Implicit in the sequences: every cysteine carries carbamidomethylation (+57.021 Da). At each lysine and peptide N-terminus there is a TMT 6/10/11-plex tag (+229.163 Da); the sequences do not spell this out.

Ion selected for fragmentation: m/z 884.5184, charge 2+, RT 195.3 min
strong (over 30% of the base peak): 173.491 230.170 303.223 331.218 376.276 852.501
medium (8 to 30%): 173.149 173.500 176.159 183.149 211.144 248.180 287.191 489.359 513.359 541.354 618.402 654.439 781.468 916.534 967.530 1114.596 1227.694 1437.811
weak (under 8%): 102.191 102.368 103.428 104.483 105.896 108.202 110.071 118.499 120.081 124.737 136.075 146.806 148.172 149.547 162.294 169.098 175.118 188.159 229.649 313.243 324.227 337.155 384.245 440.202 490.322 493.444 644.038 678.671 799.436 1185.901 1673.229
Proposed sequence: TPILFDAYEIK
Estimated probability: 99%
Modified residues: only the fixed ones
Formula: C79[13C]8H136N14[15N]2O22
Calculated monoisotopic mass: 1767.0224 Da
Mass error: -0.1 ppm
Share of listed intensity explained: 61%
Cleavages seen: 9 of 10
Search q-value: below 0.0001
Order taken from the database: P2-I3
Annotation: intact tag 230.170, b1 331.218, y1 376.276, a1 303.223, y5 852.501, y2 489.359, b6 916.534, b3 541.354, b4 654.439, int(PI-CO) 183.149, y3 618.402, a3 513.359, y4 781.468, y7 1114.596, y10 1437.811, y6 967.530, int(PI) 211.144, imm. F 120.081, imm. Y 136.075, int(PIL) 324.227

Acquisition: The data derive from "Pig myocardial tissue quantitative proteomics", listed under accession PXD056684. Sample: Sus scrofa domesticus. The sample: strain: Large White; material: myocardial tissue. Proteins were cut into peptides with trypsin. Measured on Orbitrap Fusion (HCD).